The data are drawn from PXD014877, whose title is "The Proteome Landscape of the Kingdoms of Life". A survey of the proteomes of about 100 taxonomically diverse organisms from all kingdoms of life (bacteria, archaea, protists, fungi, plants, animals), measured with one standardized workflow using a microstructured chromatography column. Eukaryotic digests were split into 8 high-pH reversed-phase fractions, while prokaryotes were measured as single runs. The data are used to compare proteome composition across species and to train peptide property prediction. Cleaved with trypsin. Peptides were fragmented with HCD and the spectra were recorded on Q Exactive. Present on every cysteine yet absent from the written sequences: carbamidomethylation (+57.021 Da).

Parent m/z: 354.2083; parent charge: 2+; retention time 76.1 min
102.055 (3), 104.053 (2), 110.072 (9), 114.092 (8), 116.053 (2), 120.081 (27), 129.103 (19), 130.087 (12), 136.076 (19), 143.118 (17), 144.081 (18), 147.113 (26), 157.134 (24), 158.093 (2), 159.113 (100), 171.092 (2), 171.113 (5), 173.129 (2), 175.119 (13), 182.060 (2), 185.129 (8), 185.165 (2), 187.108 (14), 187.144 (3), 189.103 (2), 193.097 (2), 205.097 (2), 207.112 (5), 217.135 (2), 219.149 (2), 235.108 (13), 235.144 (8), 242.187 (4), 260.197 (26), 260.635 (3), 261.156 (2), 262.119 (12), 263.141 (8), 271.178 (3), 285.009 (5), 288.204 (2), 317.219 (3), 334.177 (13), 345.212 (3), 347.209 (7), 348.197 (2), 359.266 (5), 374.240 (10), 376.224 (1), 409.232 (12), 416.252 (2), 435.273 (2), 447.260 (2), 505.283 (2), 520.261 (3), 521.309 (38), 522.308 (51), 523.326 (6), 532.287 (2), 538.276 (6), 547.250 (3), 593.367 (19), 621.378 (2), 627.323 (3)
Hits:
* SVFGGLK [fairly high]
PTMs: none | Error: +0.9 ppm | Explained intensity: 52% | Cleavages seen: 5 of 6 | Peptide ends: one end was not made by the enzyme
Ions assigned: 147.113 is y1, 260.197 is y2, 317.219 is y3, 374.240 is y4, 521.309 is y5, 261.156 is y5++, 187.108 is b2, 334.177 is b3, 129.103 is y1-H2O, 130.087 is y1-NH3, 242.187 is y2-H2O, 159.113 is a2, 143.118 is internal-GL-CO, 171.113 is internal-GL, 205.097 is internal-FG, 262.119 is internal-FGG, 120.081 is Imm-F